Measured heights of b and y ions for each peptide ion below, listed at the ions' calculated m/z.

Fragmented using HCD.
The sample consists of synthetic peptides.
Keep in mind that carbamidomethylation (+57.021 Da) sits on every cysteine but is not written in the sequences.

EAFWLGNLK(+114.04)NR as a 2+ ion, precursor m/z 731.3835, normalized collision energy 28
175.12 <200>[y1] 201.09 <1200>[b2] 289.16 <700>[y2] 348.16 <2300>[b3] 464.77 <300>[y7^2] 531.30 <1100>[y3] 534.23 <1400>[b4] 557.81 <1300>[y8^2]
631.34 <1100>[y9^2] 644.38 <600>[y4] 647.32 <800>[b5] 666.86 <100>[y10^2] 704.34 <200>[b6] 758.43 <1100>[y5] 815.45 <10000>[y6] 928.53 <5298>[y7]
931.47 <100>[b8] 1114.61 <1899>[y8] 1261.68 <200>[y9]

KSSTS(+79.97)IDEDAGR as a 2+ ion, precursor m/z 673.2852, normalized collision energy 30
175.12 <1899>[y1] 216.13 <2900>[b2] 232.14 <1200>[y2] 303.18 <10000>[y3] 404.21 <1100>[b4] 418.20 <1400>[y4] 547.25 <5400>[y5] 662.27 <6401>[y6]
775.36 <4800>[y7] 799.32 <2300>[b7] 928.37 <1801>[b8] 942.36 <2000>[y8] 1043.40 <3799>[y9] 1130.44 <3201>[y10] 1217.47 <4500>[y11]

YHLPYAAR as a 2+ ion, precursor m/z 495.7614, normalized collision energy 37
175.12 <1400>[y1] 246.16 <200>[y2] 289.16 <200>[y5^2] 301.13 <10000>[b2] 317.19 <200>[y3] 414.21 <2300>[b3] 480.26 <400>[y4] 577.31 <9199>[y5]
690.39 <3601>[y6] 827.45 <100>[y7]

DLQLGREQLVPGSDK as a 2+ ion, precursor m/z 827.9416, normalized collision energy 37
147.11 <1300>[y1] 229.12 <700>[b2] 262.14 <1500>[y2] 349.17 <1600>[y3] 357.18 <600>[b3] 406.19 <1600>[y4] 470.26 <300>[b4] 470.75 <200>[b8^2]
503.25 <10000>[y5] 527.28 <200>[b5] 602.31 <500>[y6] 683.38 <500>[b6] 812.43 <400>[b7] 940.48 <1500>[b8] 1053.57 <2700>[b9] 1152.64 <2900>[b10]
1185.62 <300>[y11] 1298.71 <200>[y12] 1306.71 <200>[b12] 1393.74 <200>[b13] 1508.77 <300>[b14]

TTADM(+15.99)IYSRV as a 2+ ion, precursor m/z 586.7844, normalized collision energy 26
118.09 <300>[y1] 203.10 <4800>[b2] 274.19 <700>[y2] 361.22 <3101>[y3] 389.17 <1000>[b4] 392.70 <800>[y6^2] 450.22 <600>[y7^2] 485.74 <1801>[y8^2]
524.28 <8101>[y4] 536.20 <600>[b5] 637.37 <3601>[y5] 649.29 <700>[b6] 784.40 <3101>[y6] 899.43 <5498>[y7] 970.47 <10000>[y8] 1071.51 <500>[y9]